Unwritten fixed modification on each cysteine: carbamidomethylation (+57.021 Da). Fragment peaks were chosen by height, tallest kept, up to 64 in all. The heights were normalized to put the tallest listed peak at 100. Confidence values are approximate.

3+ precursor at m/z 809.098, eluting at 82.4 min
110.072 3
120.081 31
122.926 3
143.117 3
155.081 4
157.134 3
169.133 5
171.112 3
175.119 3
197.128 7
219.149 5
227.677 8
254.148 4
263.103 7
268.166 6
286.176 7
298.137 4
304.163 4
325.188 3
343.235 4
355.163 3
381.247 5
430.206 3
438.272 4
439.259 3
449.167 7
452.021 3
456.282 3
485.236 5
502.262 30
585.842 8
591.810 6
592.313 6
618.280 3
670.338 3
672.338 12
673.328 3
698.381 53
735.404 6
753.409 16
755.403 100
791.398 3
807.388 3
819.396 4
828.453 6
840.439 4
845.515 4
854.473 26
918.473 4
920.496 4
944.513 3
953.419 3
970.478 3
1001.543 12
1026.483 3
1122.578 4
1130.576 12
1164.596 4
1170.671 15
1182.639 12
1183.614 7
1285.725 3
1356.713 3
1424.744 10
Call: ALTLGPAEPFQGLEFVGPVPTER [0.99]
Modifications: none
Elemental formula: C112H173N27O33
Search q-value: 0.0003
Taxon: Homo sapiens
Order not fixed by the main ion series: A1-T3, L4-G5, P6-E8, P9-L13, P18-V19, P20-T21
Matched peaks:
ion	m/z
y1	175.119
y2	304.163
y4	502.262
y6	698.381
y7	755.403
y8	854.473
y9	1001.543
y10	1130.576
b3	286.176
b5	456.282
b8	753.409
b14	1424.744
y4-NH3	485.236
b3-H2O	268.166
b4-H2O	381.247
b5-H2O	438.272
b8-H2O	735.404
b12-H2O	1164.596
a2	157.134
internal LG-CO	143.117
internal GP	155.081
internal PV-CO	169.133
internal LG	171.112
internal PV	197.128
internal VGP	254.148
internal PAE	298.137
internal GPAE	355.163
internal PFQG	430.206
internal PFQGLE	672.338
imm. F	120.081

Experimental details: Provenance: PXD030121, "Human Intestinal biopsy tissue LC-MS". Source organism: Homo sapiens. The sample: material: colon biopsy tissue; clinical group: severe ulcerative colitis; treatment: none (no infliximab history). Digestion: trypsin. MS/MS on Orbitrap Exploris 480, fragmentation by HCD.